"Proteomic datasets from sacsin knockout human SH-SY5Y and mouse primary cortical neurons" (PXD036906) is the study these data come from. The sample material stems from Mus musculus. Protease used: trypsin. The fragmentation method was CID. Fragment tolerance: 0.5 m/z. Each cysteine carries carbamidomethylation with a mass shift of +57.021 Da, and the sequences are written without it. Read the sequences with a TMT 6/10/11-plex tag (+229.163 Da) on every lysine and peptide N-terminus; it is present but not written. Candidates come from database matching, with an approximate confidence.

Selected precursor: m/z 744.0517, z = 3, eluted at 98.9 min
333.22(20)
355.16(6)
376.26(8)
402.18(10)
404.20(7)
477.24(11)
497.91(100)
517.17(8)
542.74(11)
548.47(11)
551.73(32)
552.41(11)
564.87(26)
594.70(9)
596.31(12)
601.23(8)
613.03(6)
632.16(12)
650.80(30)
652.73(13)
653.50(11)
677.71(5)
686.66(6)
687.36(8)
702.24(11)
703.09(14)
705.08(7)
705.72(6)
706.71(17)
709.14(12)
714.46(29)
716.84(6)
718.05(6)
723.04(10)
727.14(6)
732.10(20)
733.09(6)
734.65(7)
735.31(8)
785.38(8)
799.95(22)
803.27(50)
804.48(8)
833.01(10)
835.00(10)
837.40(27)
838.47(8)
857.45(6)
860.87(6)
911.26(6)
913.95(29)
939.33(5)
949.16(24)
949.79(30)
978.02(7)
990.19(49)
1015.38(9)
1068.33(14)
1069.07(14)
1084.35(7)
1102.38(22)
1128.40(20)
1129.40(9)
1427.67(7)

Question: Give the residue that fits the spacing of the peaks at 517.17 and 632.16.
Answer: They sit 114.99 apart, and that matches aspartate (D) (residue mass 115.03).

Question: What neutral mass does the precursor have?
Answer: The expression (m/z − 1.00728) × 3 evaluates to 2229.133 Da.

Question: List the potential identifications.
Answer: NGTVMAPDLPEMLDLAGTR 99%

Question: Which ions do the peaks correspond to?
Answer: 404.20 = y4, 517.17 = y5, 632.16 = y6, 1102.38 = y10, 551.73 = y10²⁺, 1427.67 = y13, 714.46 = y13²⁺, 601.23 = b4, 732.10 = b5, 803.27 = b6, 402.18 = b6²⁺, 1015.38 = b8, 1128.40 = b9, 564.87 = b9²⁺, 613.03 = b10²⁺, 677.71 = b11²⁺, 799.95 = b13²⁺, 857.45 = b14²⁺, 913.95 = b15²⁺, 949.79 = b16²⁺, 978.02 = b17²⁺, 1084.35 = y10-H2O, 542.74 = y10-H2O²⁺, 733.09 = b5 M+1, 1129.40 = b9 M+1

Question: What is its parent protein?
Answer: Microtubule-associated protein 2 (Map2, P20357), residues 800 to 818.

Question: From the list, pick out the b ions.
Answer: b4, b5, b6, b8, b9, b10, b11, b13, b14, b15, b16 and b17.